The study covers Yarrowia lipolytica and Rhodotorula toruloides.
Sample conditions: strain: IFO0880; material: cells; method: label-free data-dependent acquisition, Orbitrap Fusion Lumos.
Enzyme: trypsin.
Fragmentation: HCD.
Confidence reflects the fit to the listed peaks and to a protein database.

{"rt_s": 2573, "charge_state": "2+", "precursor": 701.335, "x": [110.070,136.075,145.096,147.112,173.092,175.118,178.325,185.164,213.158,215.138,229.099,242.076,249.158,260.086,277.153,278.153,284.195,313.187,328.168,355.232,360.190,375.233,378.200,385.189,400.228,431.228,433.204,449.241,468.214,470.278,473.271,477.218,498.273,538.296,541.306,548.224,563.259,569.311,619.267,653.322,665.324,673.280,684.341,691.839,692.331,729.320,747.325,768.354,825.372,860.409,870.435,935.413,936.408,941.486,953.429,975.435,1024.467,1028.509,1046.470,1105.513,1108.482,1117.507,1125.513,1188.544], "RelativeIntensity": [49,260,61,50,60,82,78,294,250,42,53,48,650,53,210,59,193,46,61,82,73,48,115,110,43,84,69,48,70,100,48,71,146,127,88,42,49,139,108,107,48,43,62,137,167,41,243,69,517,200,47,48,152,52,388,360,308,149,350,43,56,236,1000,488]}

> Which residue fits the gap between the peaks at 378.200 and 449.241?
With a residue mass of 71.037, alanine (A) matches the gap of 71.041.

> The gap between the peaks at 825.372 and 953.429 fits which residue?
They sit 128.057 apart, and that matches glutamine (Q) (residue mass 128.059).

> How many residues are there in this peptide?
Length: 12 residues.

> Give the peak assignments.
* 136.075 = immonium Y
* 145.096 = int(TA-CO)
* 173.092 = int(TA)
* 175.118 = y(1)
* 215.138 = int(IT)
* 249.158 = a(2)
* 277.153 = b(2)
* 360.190 = b(3)-H2O
* 375.233 = y(3)
* 378.200 = b(3)
* 431.228 = b(4)-H2O
* 449.241 = b(4)
* 468.214 = y(8)-H2O 2+
* 477.218 = y(8) 2+
* 538.296 = y(4)
* 563.259 = y(10) 2+
* 653.322 = y(5)
* 692.331 = precursor-H2O 2+
* 768.354 = y(6)
* 825.372 = y(7)
* 935.413 = y(8)-H2O
* 936.408 = y(8)-NH3
* 953.429 = y(8)
* 1024.467 = y(9)
* 1108.482 = y(10)-NH3
* 1125.513 = y(10)

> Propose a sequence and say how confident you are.
YITAQGDDYSLR (confidence 99%)

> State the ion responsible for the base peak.
m/z 1125.513 = y(10); the last 10 residues (TAQGDDYSLR), charge 1+.

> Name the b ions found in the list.
b2, b3 and b4.

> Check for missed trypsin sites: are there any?
No missed sites.